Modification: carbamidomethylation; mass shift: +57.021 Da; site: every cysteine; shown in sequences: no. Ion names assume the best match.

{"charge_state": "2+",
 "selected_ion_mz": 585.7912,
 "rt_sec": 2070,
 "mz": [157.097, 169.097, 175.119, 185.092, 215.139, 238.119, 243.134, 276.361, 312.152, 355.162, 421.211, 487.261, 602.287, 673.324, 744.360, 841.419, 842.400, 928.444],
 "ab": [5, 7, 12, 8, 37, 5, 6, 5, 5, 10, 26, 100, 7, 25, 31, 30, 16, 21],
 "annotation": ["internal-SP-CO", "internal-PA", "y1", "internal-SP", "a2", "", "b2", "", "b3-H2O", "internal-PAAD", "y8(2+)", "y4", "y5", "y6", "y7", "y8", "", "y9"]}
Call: ELSPAADPQSR, 99%
Formula: C48H79N15O19
Monoisotopic mass: 1169.5677 Da
Backbone bonds with an ion: 7 of 10
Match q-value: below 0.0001
Source protein: Probable Resistance-Nodulation-Cell Division (RND) efflux membrane fusion protein (PA3677, Q9HXW3)
Residues: 241-251
Taxon: Pseudomonas aeruginosa
Residues the ladder does not order: E1-L2, P8-S10

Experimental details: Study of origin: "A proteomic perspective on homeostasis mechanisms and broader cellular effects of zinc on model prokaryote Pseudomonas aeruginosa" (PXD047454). Species: Pseudomonas aeruginosa PAO1. Proteomic study of how zinc availability affects Pseudomonas aeruginosa, comparing cultures grown in M9 minimal medium with or without 14.2 µM added Zn2+. Strain MPAO1 and a cntM knockout unable to make the zinc-complexing metabolite pseudopaline were used, with biological triplicates analysed by both DDA and DIA. The protein sample was treated with trypsin for digestion. Instrument: Q Exactive.